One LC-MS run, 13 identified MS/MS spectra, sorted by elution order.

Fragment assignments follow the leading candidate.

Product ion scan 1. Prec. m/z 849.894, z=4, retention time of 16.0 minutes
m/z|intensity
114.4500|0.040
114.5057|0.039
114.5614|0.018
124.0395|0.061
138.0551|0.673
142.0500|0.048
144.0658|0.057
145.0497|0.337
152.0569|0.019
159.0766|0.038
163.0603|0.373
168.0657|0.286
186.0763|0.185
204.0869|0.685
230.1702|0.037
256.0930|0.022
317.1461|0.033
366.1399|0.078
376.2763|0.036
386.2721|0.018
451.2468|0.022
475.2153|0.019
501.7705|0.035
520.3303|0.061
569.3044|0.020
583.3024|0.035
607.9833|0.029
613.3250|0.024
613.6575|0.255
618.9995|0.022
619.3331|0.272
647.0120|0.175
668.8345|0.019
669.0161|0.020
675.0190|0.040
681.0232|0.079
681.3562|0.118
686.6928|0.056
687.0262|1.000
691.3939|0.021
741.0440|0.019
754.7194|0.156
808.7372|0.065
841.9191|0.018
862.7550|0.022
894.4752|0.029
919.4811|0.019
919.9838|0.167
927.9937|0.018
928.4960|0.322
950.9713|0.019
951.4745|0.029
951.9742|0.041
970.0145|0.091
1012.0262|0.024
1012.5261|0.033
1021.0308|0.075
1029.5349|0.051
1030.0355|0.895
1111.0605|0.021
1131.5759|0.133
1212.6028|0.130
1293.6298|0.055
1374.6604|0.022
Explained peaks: y1+ +K[TMT6plex] 376.2763, y3+ +GS 520.3303, y5+ +GN 691.3939, b1+ +[TMT6plex]-R 386.2721, b5++ 451.2468, b6++ +T 501.7705, b7++ +Y 583.3024, b9++ +GN 668.8345, oxonium HexNAc fragment 138.0551, oxonium HexNAc fragment 144.0658, oxonium HexNAc-2H2O 168.0657, oxonium HexNAc-H2O 186.0763, oxonium HexNAc 204.0869, oxonium HexHexNAc 366.1399, Y0+++ 619.3331, Y1+++ 687.0262, Y2+++ 754.7194, Y3+++ 808.7372, Y4+++ 862.7550, Y0++ 928.4960, Y1++ 1030.0355, Y2++ 1131.5759, Y3++ 1212.6028, Y4++ 1293.6298, Y5++ 1374.6604, int(SQT) 317.1461, intact tag 230.1702
Possible identities:
  [TMT6plex]-RYHSQTYGNGSK[TMT6plex], glycosylated (about 1541 Da of glycan, composition uncertain), probability 0.90
Precursor neutral mass: 3395.547 Da

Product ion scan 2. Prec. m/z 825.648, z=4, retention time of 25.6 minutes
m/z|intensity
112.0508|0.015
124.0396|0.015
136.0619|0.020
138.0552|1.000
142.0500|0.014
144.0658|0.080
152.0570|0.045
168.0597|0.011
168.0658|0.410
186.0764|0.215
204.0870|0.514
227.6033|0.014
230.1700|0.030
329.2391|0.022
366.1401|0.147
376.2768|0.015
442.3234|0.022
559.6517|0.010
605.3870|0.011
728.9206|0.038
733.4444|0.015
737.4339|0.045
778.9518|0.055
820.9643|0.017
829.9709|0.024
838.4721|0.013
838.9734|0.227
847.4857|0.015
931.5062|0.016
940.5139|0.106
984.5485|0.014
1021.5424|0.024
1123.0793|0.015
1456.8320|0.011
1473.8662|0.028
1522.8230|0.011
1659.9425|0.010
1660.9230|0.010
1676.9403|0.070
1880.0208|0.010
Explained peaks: y1+ +K[TMT6plex] 376.2768, b1+ +[TMT6plex]-V 329.2391, b2+ +I 442.3234, b3+ +Y 605.3870, b4+ +Q 733.4444, b5+ +N 847.4857, b6+ +H 984.5485, oxonium HexNAc fragment 138.0552, oxonium HexNAc fragment 144.0658, oxonium HexNAc-2H2O 168.0658, oxonium HexNAc-H2O 186.0764, oxonium HexNAc 204.0870, oxonium HexHexNAc 366.1401, Y1+++ 559.6517, Y0++ 737.4339, Y1++ 838.9734, Y2++ 940.5139, Y3++ 1021.5424, Y0+ 1473.8662, Y1+ 1676.9403, Y2+ 1880.0208, intact tag 230.1700
Possible identities:
  [TMT6plex]-VIYQNHNK[TMT6plex], glycosylated (about 1826 Da of glycan, composition uncertain), probability 0.90
Precursor neutral mass: 3298.563 Da

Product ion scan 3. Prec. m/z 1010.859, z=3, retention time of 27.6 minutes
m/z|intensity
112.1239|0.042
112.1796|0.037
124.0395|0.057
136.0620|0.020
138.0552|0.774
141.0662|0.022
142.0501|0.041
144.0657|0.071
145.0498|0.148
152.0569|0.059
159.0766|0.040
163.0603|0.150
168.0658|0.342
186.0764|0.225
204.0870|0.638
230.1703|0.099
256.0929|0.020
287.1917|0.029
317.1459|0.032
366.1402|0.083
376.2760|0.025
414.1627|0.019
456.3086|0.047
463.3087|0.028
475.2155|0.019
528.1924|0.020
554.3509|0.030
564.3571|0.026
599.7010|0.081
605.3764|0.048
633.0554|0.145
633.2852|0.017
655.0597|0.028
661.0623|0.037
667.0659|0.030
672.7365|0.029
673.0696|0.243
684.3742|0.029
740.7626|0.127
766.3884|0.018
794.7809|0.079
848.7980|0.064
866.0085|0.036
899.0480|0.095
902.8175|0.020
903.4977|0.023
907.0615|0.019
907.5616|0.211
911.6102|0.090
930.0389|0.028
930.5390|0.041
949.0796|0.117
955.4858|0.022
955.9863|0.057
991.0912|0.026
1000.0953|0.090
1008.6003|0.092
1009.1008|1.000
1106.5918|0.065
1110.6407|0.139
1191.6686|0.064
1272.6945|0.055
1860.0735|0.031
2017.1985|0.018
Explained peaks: y1+ +K[TMT6plex] 376.2760, y2+ +S 463.3087, y3+ +T 564.3571, b1+ +[TMT6plex]-G 287.1917, b4+ +PGI 554.3509, b5+ +K[TMT6plex] 911.6102, b5++ 456.3086, oxonium HexNAc fragment 138.0552, oxonium HexNAc fragment 144.0657, oxonium HexNAc-2H2O 168.0658, oxonium HexNAc-H2O 186.0764, oxonium HexNAc 204.0870, oxonium HexHexNAc 366.1402, oxonium Hex2HexNAc 528.1924, Y0+++ 605.3764, Y1+++ 673.0696, Y2+++ 740.7626, Y3+++ 794.7809, Y4+++ 848.7980, Y5+++ 902.8175, Y0++ 907.5616, Y1++ 1009.1008, Y2++ 1110.6407, Y3++ 1191.6686, Y4++ 1272.6945, Y1+ 2017.1985, int(QTS) 317.1459, intact tag 230.1703
Possible identities:
  [TMT6plex]-GPGIK[TMT6plex]PNQTSK[TMT6plex] plus an N-glycan near 1216 Da; its composition is open, probability 0.90
Precursor neutral mass: 3029.555 Da

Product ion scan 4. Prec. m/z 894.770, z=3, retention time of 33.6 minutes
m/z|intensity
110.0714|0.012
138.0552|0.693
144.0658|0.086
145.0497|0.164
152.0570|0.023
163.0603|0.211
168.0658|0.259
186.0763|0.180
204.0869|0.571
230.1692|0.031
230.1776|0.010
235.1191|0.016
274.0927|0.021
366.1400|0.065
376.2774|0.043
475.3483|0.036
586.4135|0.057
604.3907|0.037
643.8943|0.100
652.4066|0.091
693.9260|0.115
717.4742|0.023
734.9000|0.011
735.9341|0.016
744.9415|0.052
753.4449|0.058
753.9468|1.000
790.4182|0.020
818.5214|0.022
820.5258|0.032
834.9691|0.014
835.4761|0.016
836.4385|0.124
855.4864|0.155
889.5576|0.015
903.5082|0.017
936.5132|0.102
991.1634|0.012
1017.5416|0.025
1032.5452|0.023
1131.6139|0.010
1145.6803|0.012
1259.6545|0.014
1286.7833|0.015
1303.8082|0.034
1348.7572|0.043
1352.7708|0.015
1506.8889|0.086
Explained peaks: y1+ +K[TMT6plex] 376.2774, y2+ +V 475.3483, y3+ +E 604.3907, y4+ +I 717.4742, y5+ +T 818.5214, y6+ +A 889.5576, oxonium HexNAc fragment 138.0552, oxonium HexNAc fragment 144.0658, oxonium HexNAc-2H2O 168.0658, oxonium HexNAc-H2O 186.0763, oxonium HexNAc 204.0869, oxonium HexHexNAc 366.1400, Y0++ 652.4066, Y1++ 753.9468, Y2++ 855.4864, Y3++ 936.5132, Y4++ 1017.5416, Y0+ 1303.8082, Y1+ 1506.8889, intact tag 230.1692
Possible identities:
  [TMT6plex]-ANATIEVK[TMT6plex] carrying about 1378 Da of N-glycan of unsettled composition, probability 0.90
Precursor neutral mass: 2681.288 Da

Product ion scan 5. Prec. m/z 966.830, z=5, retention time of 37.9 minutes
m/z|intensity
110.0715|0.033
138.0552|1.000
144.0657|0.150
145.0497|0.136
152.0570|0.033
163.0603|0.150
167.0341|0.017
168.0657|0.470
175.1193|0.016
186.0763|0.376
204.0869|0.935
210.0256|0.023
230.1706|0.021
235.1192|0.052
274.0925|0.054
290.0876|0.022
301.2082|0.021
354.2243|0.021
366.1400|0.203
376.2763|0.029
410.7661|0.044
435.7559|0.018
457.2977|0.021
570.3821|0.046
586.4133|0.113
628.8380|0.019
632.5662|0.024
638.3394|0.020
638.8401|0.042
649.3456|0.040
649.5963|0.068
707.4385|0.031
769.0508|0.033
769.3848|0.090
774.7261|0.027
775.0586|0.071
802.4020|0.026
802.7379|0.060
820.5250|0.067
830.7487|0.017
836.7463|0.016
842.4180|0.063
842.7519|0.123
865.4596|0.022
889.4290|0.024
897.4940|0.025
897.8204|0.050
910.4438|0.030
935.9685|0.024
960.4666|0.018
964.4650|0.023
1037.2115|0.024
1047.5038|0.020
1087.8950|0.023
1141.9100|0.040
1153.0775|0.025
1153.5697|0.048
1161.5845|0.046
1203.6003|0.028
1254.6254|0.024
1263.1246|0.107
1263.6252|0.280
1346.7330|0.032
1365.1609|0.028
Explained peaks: y1+ +R 175.1193, y8+ 889.4290, y9+ +A 960.4666, y10+ +S 1047.5038, b2+ +[TMT6plex]-NL 457.2977, b3+ +L 570.3821, b4+ +H 707.4385, b4++ 354.2243, b5++ +Y 435.7559, b8++ +YNQ 638.3394, oxonium HexNAc fragment 138.0552, oxonium HexNAc fragment 144.0657, oxonium HexNAc-2H2O 168.0657, oxonium HexNAc-H2O 186.0763, oxonium HexNAc 204.0869, oxonium HexHexNAc 366.1400, Y0+++ 774.7261, Y1+++ 842.4180, Y0++ 1161.5845, Y1++ 1263.1246, immonium H 110.0715, intact tag 230.1706, Y0+++ isotope 775.0586, Y1+++ isotope 842.7519, Y1++ isotope 1263.6252
Possible identities:
  [TMT6plex]-NLLHYYNQSAGGSHTFQR carrying about 2508 Da of N-glycan of unsettled composition, probability 0.90
Precursor neutral mass: 4829.114 Da

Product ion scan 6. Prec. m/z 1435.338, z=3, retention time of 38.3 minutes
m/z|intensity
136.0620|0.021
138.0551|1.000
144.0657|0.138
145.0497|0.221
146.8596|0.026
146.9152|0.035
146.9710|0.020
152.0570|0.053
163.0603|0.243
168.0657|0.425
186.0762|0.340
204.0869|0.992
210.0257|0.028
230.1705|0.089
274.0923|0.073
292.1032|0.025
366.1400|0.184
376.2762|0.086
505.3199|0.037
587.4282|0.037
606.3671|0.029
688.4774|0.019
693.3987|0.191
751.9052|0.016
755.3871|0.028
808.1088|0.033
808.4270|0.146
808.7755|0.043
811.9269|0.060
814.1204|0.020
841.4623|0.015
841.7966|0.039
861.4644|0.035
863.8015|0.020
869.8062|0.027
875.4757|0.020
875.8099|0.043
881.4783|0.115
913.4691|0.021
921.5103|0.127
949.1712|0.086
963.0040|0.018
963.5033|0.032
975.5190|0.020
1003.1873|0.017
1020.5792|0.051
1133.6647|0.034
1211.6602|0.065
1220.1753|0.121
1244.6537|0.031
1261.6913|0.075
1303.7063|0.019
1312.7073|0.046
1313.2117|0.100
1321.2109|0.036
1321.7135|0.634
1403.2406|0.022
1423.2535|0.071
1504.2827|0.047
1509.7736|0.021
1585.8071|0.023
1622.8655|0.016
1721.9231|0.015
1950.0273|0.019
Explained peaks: y1+ +K[TMT6plex] 376.2762, y2+ +E 505.3199, y3+ +T 606.3671, y4+ +S 693.3987, y5+ +D 808.4270, y6+ +I 921.5103, y7+ +V 1020.5792, y8+ +L 1133.6647, y11+ +SC[Carbamidomethyl]E 1509.7736, y11++ 755.3871, b1+ +[TMT6plex]-K[TMT6plex] 587.4282, b2+ +T 688.4774, oxonium HexNAc fragment 138.0551, oxonium HexNAc fragment 144.0657, oxonium HexNAc-2H2O 168.0657, oxonium HexNAc-H2O 186.0762, oxonium HexNAc 204.0869, oxonium HexHexNAc 366.1400, Y1+++ 881.4783, Y2+++ 949.1712, Y3+++ 1003.1873, Y0++ 1220.1753, Y1++ 1321.7135, Y2++ 1423.2535, Y3++ 1504.2827, intact tag 230.1705
Possible identities:
  [TMT6plex]-K[TMT6plex]TNQSC[Carbamidomethyl]ELVIDSTEK[TMT6plex], glycosylated (about 1865 Da of glycan, composition uncertain), probability 0.90
Precursor neutral mass: 4302.992 Da

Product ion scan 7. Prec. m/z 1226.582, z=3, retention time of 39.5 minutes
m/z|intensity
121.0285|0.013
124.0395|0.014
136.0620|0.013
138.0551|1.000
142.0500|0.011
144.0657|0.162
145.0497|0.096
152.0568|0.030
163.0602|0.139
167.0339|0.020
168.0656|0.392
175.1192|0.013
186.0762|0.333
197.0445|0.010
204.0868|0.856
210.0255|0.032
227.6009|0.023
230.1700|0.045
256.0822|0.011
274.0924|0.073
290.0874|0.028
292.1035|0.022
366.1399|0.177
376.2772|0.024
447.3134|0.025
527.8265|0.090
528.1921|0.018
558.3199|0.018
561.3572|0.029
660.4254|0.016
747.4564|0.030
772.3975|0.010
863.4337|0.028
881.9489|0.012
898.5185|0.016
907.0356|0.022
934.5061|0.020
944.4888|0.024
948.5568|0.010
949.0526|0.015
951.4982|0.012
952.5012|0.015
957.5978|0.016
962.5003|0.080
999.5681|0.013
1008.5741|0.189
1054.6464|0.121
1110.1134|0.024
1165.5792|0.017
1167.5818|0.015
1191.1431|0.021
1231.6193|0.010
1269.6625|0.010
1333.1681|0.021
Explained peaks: y1+ +K[TMT6plex] 376.2772, y2+ +A 447.3134, y3+ +N 561.3572, y4+ +V 660.4254, y5+ +S 747.4564, y7+ +PI 957.5978, y8+ +P 1054.6464, y8++ 527.8265, oxonium HexNAc fragment 138.0551, oxonium HexNAc fragment 144.0657, oxonium HexNAc-2H2O 168.0656, oxonium HexNAc-H2O 186.0762, oxonium HexNAc 204.0868, oxonium HexHexNAc 366.1399, oxonium Hex2HexNAc 528.1921, Y0++ 907.0356, Y1++ 1008.5741, Y2++ 1110.1134, Y3++ 1191.1431, intact tag 230.1700
Possible identities:
  [TMT6plex]-AANSSVPPISVNAK[TMT6plex] carrying about 1865 Da of N-glycan of unsettled composition, probability 0.90
Precursor neutral mass: 3676.724 Da

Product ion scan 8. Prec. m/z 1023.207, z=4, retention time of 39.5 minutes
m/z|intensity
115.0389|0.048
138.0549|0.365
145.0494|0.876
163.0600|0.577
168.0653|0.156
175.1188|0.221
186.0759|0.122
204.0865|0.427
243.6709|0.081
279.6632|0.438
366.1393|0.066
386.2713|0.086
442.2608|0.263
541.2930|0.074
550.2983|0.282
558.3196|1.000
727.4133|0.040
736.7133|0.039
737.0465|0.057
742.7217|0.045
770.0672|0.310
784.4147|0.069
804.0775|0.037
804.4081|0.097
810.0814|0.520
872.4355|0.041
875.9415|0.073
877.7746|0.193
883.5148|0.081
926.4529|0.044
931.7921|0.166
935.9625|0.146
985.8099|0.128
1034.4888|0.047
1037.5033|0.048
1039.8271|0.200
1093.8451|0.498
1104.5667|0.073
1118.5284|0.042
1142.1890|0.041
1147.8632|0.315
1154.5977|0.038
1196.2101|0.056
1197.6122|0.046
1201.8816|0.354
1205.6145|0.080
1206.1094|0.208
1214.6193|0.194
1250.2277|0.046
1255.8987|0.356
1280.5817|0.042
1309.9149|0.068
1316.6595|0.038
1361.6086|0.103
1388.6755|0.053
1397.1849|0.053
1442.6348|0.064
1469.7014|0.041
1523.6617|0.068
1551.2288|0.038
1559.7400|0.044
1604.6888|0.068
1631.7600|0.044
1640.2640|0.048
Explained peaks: y1+ +R 175.1188, y5+ 727.4133, y6+ +R 883.5148, y6++ 442.2608, y8++ +TD 550.2983, y9+ +D 1214.6193, b1+ +[TMT6plex]-R 386.2713, b3+ +GD 558.3196, b3++ 279.6632, b5+ +PE 784.4147, b3-NH3+ 541.2930, oxonium HexNAc fragment 138.0549, oxonium HexNAc-2H2O 168.0653, oxonium HexNAc-H2O 186.0759, oxonium HexNAc 204.0865, oxonium HexHexNAc 366.1393, Y1+++ 810.0814, Y2+++ 877.7746, Y3+++ 931.7921, Y4+++ 985.8099, Y5+++ 1039.8271, Y3++ 1397.1849
Possible identities:
  [TMT6plex]-RGDPELN[Glycan:HexNAc2Hex9]DTDRIYYLR, probability 0.90
Matched intensity: 49% | From protein: Lactase/phlorizin hydrolase (Lct, F8VPT3) | Protein's organism: Mus musculus | Precursor neutral mass: 4088.799 Da | Stretches of unproven order: G2-D3, P4-E5, L6-N7, T9-D10, I12-L15

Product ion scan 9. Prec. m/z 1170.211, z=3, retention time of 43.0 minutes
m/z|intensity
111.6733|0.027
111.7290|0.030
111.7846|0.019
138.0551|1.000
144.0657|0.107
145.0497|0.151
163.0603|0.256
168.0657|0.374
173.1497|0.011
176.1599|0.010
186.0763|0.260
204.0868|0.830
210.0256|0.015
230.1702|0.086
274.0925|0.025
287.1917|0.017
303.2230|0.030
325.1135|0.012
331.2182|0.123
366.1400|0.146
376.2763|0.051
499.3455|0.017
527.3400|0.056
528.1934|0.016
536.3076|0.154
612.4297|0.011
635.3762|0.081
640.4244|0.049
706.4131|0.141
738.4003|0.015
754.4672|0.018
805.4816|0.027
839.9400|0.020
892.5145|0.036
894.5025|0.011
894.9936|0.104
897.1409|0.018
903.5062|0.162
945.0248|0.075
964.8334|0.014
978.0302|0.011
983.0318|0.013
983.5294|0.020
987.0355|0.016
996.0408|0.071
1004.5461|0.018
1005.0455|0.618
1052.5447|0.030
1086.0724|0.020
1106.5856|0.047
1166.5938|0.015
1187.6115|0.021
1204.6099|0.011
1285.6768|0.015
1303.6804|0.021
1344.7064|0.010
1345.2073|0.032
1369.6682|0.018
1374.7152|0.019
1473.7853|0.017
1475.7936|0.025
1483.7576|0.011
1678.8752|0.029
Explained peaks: y1+ +K[TMT6plex] 376.2763, y2+ +C[Carbamidomethyl] 536.3076, y3+ +V 635.3762, y4+ +A 706.4131, y5+ +V 805.4816, y6+ +S 892.5145, y7+ +C[Carbamidomethyl] 1052.5447, y8+ +N 1166.5938, y11+ +PVL 1475.7936, y11++ 738.4003, b1+ +[TMT6plex]-T 331.2182, b3+ +PV 527.3400, b4+ +L 640.4244, b5+ +N 754.4672, a1+ 303.2230, a3+ 499.3455, a4+ 612.4297, oxonium HexNAc fragment 138.0551, oxonium HexNAc fragment 144.0657, oxonium HexNAc-2H2O 168.0657, oxonium HexNAc-H2O 186.0763, oxonium HexNAc 204.0868, oxonium HexHexNAc 366.1400, oxonium Hex2HexNAc 528.1934, Y0++ 903.5062, Y1++ 1005.0455, Y2++ 1106.5856, Y3++ 1187.6115, intact tag 230.1702
Possible identities:
  [TMT6plex]-TPVLNC[Carbamidomethyl]SVAVC[Carbamidomethyl]K[TMT6plex] with an N-glycan of about 1703 Da, composition not settled, probability 0.90
Precursor neutral mass: 3507.611 Da

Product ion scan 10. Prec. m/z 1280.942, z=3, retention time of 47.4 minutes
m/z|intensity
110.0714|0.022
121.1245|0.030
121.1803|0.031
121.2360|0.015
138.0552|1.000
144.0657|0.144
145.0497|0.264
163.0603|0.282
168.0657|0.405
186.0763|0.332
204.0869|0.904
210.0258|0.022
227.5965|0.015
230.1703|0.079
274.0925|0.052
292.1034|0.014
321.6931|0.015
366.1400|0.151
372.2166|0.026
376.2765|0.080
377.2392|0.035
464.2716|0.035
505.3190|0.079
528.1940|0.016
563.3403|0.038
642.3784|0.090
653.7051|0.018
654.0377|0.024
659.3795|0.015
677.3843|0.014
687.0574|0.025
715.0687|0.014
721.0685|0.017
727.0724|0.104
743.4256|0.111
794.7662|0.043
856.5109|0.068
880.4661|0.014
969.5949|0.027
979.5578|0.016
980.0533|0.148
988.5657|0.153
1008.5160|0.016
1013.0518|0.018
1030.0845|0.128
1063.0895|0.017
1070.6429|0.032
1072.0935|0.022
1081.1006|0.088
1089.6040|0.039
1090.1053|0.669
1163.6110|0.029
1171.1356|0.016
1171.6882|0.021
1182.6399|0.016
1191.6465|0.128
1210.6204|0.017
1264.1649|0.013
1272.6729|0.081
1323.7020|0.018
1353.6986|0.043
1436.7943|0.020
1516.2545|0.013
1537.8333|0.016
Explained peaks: y1+ +K[TMT6plex] 376.2765, y2+ +E 505.3190, y3+ +H 642.3784, y3++ 321.6931, y4+ +T 743.4256, y4++ 372.2166, y5+ +L 856.5109, y6+ +L 969.5949, y7+ +T 1070.6429, y8+ +T 1171.6882, b1+ +[TMT6plex]-F 377.2392, b2+ +S 464.2716, b3+ +V 563.3403, b4+ +N 677.3843, b4-H2O+ 659.3795, oxonium HexNAc fragment 138.0552, oxonium HexNAc fragment 144.0657, oxonium HexNAc-2H2O 168.0657, oxonium HexNAc-H2O 186.0763, oxonium HexNAc 204.0869, oxonium HexHexNAc 366.1400, oxonium Hex2HexNAc 528.1940, Y1+++ 727.0724, Y2+++ 794.7662, Y0++ 988.5657, Y1++ 1090.1053, Y2++ 1191.6465, Y3++ 1272.6729, Y4++ 1353.6986, immonium H 110.0714, intact tag 230.1703
Possible identities:
  [TMT6plex]-FSVNQTTLLTHEK[TMT6plex] with an N-glycan of about 1865 Da, composition not settled, probability 0.90
Precursor neutral mass: 3839.804 Da

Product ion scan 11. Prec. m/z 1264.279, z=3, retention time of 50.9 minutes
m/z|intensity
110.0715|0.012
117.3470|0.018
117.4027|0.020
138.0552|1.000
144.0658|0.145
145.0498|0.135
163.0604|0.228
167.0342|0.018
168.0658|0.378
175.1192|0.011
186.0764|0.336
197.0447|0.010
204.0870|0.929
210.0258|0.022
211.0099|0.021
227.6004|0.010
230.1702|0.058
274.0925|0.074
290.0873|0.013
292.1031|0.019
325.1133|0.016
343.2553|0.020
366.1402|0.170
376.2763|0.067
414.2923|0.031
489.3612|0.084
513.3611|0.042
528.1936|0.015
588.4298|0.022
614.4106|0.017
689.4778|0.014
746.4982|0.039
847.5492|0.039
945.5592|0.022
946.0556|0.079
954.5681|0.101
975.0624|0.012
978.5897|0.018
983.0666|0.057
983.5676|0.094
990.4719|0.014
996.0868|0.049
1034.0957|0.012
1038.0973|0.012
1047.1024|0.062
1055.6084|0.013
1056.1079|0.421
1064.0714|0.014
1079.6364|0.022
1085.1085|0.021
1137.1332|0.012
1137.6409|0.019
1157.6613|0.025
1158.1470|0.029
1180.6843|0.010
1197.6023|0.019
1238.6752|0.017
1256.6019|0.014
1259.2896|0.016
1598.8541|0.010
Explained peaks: y1+ +K[TMT6plex] 376.2763, y2+ +L 489.3612, y3+ +V 588.4298, y4+ +T 689.4778, y5+ +G 746.4982, y6+ +T 847.5492, y7+ +M 978.5897, y8+ +T 1079.6364, y9+ +T 1180.6843, b1+ +[TMT6plex]-L 343.2553, b2+ +A 414.2923, b3+ +V 513.3611, b4+ +T 614.4106, oxonium HexNAc fragment 138.0552, oxonium HexNAc fragment 144.0658, oxonium HexNAc-2H2O 168.0658, oxonium HexNAc-H2O 186.0764, oxonium HexNAc 204.0870, oxonium NeuAc-H2O 274.0925, oxonium NeuAc 292.1031, oxonium HexHexNAc 366.1402, oxonium Hex2HexNAc 528.1936, Y0++ 954.5681, Y1++ 1056.1079, Y3++ 1238.6752, intact tag 230.1702
Possible identities:
  [TMT6plex]-LAVTNTTMTGTVLK[TMT6plex], glycosylated (about 1882 Da of glycan, composition uncertain), taking the precursor as the M+1 isotope peak, probability 0.90
Precursor neutral mass: 3789.815 Da

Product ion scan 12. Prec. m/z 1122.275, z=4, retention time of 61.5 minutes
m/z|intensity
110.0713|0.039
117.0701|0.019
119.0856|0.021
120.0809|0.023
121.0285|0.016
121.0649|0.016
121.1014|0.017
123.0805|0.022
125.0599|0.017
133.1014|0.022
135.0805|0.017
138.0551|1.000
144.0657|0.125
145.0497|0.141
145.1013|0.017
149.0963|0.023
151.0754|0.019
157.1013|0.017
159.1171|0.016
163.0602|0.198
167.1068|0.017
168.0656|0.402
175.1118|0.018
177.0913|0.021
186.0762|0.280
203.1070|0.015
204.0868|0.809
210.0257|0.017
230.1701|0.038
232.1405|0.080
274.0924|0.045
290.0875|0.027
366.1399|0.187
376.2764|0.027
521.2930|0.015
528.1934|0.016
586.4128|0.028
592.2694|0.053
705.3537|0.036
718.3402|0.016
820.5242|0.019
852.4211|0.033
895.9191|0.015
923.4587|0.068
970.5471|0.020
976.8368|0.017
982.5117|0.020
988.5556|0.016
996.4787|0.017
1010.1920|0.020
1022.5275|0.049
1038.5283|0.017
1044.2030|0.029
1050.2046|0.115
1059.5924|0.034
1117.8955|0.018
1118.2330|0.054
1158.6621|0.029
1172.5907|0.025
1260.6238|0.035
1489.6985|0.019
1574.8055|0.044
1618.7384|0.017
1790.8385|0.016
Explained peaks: y2+ +GR 232.1405, y6+ 592.2694, y7+ +L 705.3537, y8+ +F 852.4211, y9+ +A 923.4587, y10+ +V 1022.5275, y12+ +HT 1260.6238, y14+ +ND 1489.6985, y15+ +E 1618.7384, y17+ +TA 1790.8385, y17++ 895.9191, oxonium HexNAc fragment 138.0551, oxonium HexNAc fragment 144.0657, oxonium HexNAc-2H2O 168.0656, oxonium HexNAc-H2O 186.0762, oxonium HexNAc 204.0868, oxonium HexHexNAc 366.1399, oxonium Hex2HexNAc 528.1934, Y0+++ 982.5117, Y1+++ 1050.2046, Y2+++ 1117.8955, Y1++ 1574.8055, immonium H 110.0713, immonium F 120.0809, intact tag 230.1701, Y2+++ isotope 1118.2330
Possible identities:
  [TMT6plex]-GGLNLTAVTVTAENDHTVAFLGTSDGR carrying about 1541 Da of N-glycan of unsettled composition, probability 0.90
Precursor neutral mass: 4485.071 Da

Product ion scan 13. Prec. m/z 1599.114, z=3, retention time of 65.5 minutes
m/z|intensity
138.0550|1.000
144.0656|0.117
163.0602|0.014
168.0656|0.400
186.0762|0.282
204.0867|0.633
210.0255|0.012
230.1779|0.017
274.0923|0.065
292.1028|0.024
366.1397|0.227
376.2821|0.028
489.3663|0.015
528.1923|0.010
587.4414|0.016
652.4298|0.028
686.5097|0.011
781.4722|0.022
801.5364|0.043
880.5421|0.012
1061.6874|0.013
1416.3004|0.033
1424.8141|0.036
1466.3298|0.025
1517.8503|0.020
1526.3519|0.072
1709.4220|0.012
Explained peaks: y1+ +K[TMT6plex] 376.2821, y2+ +L 489.3663, y3+ +Y 652.4298, y4+ +E 781.4722, y5+ +V 880.5421, b2+ +[TMT6plex]-K[TMT6plex]V 686.5097, b3+ +D 801.5364, b5+ +LF 1061.6874, oxonium HexNAc fragment 138.0550, oxonium HexNAc fragment 144.0656, oxonium HexNAc-2H2O 168.0656, oxonium HexNAc-H2O 186.0762, oxonium HexNAc 204.0867, oxonium HexHexNAc 366.1397, oxonium Hex2HexNAc 528.1923, Y0++ 1424.8141, Y1++ 1526.3519
Possible identities:
  [TMT6plex]-K[TMT6plex]VDLFLNGTTEEYVEYLK[TMT6plex], glycosylated (about 1947 Da of glycan, composition uncertain), probability 0.90
Precursor neutral mass: 4794.320 Da

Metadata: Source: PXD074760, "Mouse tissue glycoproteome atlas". The sample derives from Mus musculus. This study builds a tissue-resolved N-glycoproteome and proteome atlas of adult male and female C57BL/6N mice across 19 tissues to find sex-linked glycosylation differences. For each tissue, digests from five male and five female mice plus a pooled reference were TMT11plex-labelled, then analysed as HILIC-enriched glycopeptide and unenriched peptide fractions. Conditions of this sample: strain: C57BL/6N; material: small intestine; extract: glycopeptide enriched (ZIC-HILIC); sex: 5 male and 5 female mice plus pooled reference in one TMT set. The digest was prepared with trypsin. These are HCD spectra acquired on Orbitrap Exploris 240.